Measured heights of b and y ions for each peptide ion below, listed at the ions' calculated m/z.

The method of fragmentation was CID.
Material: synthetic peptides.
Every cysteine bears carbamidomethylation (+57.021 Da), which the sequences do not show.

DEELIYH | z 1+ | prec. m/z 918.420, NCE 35
319.140 769 y2
374.119 430 b3
432.224 310 y3
487.203 999 b4
545.308 270 y4
600.288 799 b5
674.351 400 y5
763.351 869 b6
803.393 529 y6

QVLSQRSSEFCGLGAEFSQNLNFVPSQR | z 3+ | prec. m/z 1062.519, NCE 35
487.262 579 y4
586.331 140 y5
718.868 10 y12++
733.399 70 y6
810.894 20 b15++
847.442 130 y7
875.415 30 b16++
886.474 20 b8
932.471 20 y17++
948.949 20 b17++
960.526 40 y8
992.465 40 b18++
1012.486 50 y18++
1015.517 40 b9
1074.569 50 y9
1113.516 10 b20++
1162.585 60 b10
1170.058 110 b21++
1194.058 10 y21++
1202.628 30 y10
1227.079 90 b22++
1237.574 30 y22++
1289.660 50 y11
1300.614 280 b23++
1315.624 20 y23++
1322.616 30 b11
1350.148 999 b24++
1379.637 10 b12
1398.674 10 b25++
1436.728 40 y12
1479.712 30 y26++
1492.721 40 b13
1506.219 30 b27++
1549.743 10 b14
1565.771 10 y13
1620.780 10 b15
1636.808 10 y14

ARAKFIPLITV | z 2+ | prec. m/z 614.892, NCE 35
219.134 50 y2
228.146 20 b2
299.183 10 b3
332.218 30 y3
427.278 40 b4
449.287 260 b8++
501.323 10 y9++
505.829 999 b9++
542.355 480 y5
556.353 470 b10++
574.346 30 b5
655.439 20 y6
687.430 460 b6
784.483 20 b7
897.567 140 b8
1001.639 10 y9
1010.651 160 b9

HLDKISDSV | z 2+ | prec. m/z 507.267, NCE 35
205.118 100 y2
251.150 589 b2
304.182 20 b5++
320.145 20 y3
324.682 50 y6++
347.698 140 b6++
366.177 90 b3
382.195 130 y7++
405.211 509 b7++
407.177 30 y4
448.727 340 b8++
494.272 70 b4
520.261 20 y5
607.356 110 b5
648.356 110 y6
694.388 100 b6
763.383 999 y7
809.415 150 b7
876.467 410 y8
896.447 20 b8

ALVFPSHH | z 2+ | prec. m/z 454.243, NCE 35
156.077 50 y1
185.128 400 b2
239.114 250 y4++
284.197 470 b3
293.136 20 y2
312.648 70 y5++
362.182 639 y6++
380.168 30 y3
418.724 50 y7++
431.265 240 b4
477.220 979 y4
528.318 20 b5
624.289 999 y5
723.357 500 y6
752.409 40 b7

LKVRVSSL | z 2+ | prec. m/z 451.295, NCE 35
219.134 70 y2
242.186 150 b2
298.716 20 b5++
306.166 20 y3
341.255 50 b3
342.232 40 b6++
385.748 140 b7++
394.753 460 y7++
405.234 10 y4
497.356 50 b4
561.336 140 y5
596.424 60 b5
660.404 999 y6
683.456 90 b6
770.488 40 b7
788.499 50 y7

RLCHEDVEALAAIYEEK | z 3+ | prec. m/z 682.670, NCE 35
270.192 20 b2
276.155 40 y2
284.145 30 b4++
341.176 20 y5++
348.666 40 b5++
405.198 60 y3
406.179 210 b6++
412.213 40 y7++
455.714 210 b7++
468.755 20 y8++
504.274 30 y9++
520.235 400 b8++
555.753 999 b9++
567.282 60 b4
568.261 270 y4
612.296 440 b10++
618.330 40 y11++
647.814 589 b11++
696.325 40 b5
739.875 200 b13++
752.383 470 y6
808.894 90 y14++
811.352 150 b6
821.406 140 b14++
823.420 460 y7
885.928 90 b15++
910.420 50 b7
936.504 130 y8
950.449 60 b16++
1007.541 170 y9
1039.463 30 b8
1110.500 20 b9
1136.583 90 y10
1235.652 40 y11

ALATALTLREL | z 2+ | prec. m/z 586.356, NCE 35
185.128 50 b2
256.166 40 b3
261.145 180 y2
316.192 20 y5++
357.213 80 b4
372.734 30 y6++
408.253 20 y7++
417.246 420 y3
428.250 230 b5
456.287 250 b9++
458.777 40 y8++
494.295 140 y9++
520.809 999 b10++
530.330 420 y4
541.334 440 b6
550.837 100 y10++
631.377 539 y5
642.382 220 b7
744.461 529 y6
755.466 170 b8
815.499 170 y7
911.567 939 b9
916.546 130 y8
987.583 130 y9
1040.610 300 b10

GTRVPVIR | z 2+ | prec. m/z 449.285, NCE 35
159.076 60 b2
175.119 549 y1
242.666 30 y4++
256.153 20 b5++
288.203 40 y2
292.200 70 y5++
305.687 30 b6++
315.178 220 b3
362.229 170 b7++
370.250 100 y6++
387.271 40 y3
414.246 110 b4
420.774 80 y7++
484.324 999 y4
511.299 20 b5
583.393 629 y5
610.367 539 b6
723.451 989 b7

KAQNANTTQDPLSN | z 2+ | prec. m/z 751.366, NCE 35
220.093 40 y2
328.198 30 b3
430.230 490 y4
442.241 20 b4
513.278 120 b5
536.755 20 b10++
545.257 340 y5
585.281 40 b11++
627.321 180 b6
641.823 220 b12++
673.315 140 y6
685.339 649 b13++
728.369 250 b7
774.363 200 y7
829.416 200 b8
875.411 160 y8
957.475 569 b9
989.453 150 y9
1060.491 50 y10
1072.502 999 b10
1169.555 20 b11
1174.533 50 y11
1282.639 290 b12
1302.592 30 y12

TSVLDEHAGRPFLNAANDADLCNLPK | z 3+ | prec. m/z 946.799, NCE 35
533.767 71 b10++
631.323 71 y5
655.828 143 b12++
712.370 143 b13++
744.407 428 y6
769.392 357 b14++
782.368 214 b7
804.910 428 b15++
840.429 428 b16++
853.405 285 b8
859.434 143 y7
886.935 214 y16++
897.450 214 b17++
910.427 143 b9
930.471 428 y8
954.964 71 b18++
990.482 143 b19++
993.497 714 y18++
1029.015 642 y19++
1045.498 143 y9
1047.996 714 b20++
1066.528 357 b10
1097.545 642 y20++
1104.538 285 b21++
1159.541 357 y10
1162.066 214 y21++
1184.553 71 b22++
1219.579 642 y22++
1230.578 214 y11
1241.574 285 b23++
1276.122 285 y23++
1298.116 999 b24++
1301.615 143 y12
1415.658 71 y13

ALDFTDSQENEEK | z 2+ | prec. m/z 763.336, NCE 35
276.155 90 y2
300.155 310 b3
388.675 20 y6++
405.198 100 y3
432.191 10 y7++
447.224 140 b4
519.241 380 y4
540.228 50 y9++
548.271 250 b5
613.762 180 y10++
648.284 400 y5
663.298 320 b6
671.276 440 y11++
727.818 80 y12++
750.330 130 b7
776.342 180 y6
863.374 609 y7
878.389 210 b8
978.401 999 y8
1007.432 210 b9
1079.449 979 y9
1121.475 100 b10
1226.517 350 y10
1250.517 160 b11
1341.544 330 y11
1379.560 150 b12

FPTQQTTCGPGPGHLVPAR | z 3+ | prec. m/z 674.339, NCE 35
245.128 57 b2
246.156 34 y2
343.209 522 y3
346.176 182 b3
423.751 295 y8++
442.277 465 y4
452.262 57 y9++
474.235 159 b4
500.788 318 y10++
529.299 477 y11++
555.361 556 y5
602.293 114 b5
609.314 443 y12++
659.838 477 y13++
692.420 227 y6
703.341 79 b6
710.362 534 y14++
733.828 397 b14++
749.442 79 y7
774.391 329 y15++
790.370 284 b15++
804.389 57 b7
838.420 318 y16++
839.904 250 b16++
846.494 295 y8
888.430 34 b17++
888.944 999 y17++
903.516 159 y9
937.471 238 y18++
964.419 34 b8
1000.569 68 y10
1021.441 102 b9
1057.590 136 y11
1175.515 34 b11
1217.621 57 y12
1318.668 45 y13
1329.589 23 b13
1419.716 23 y14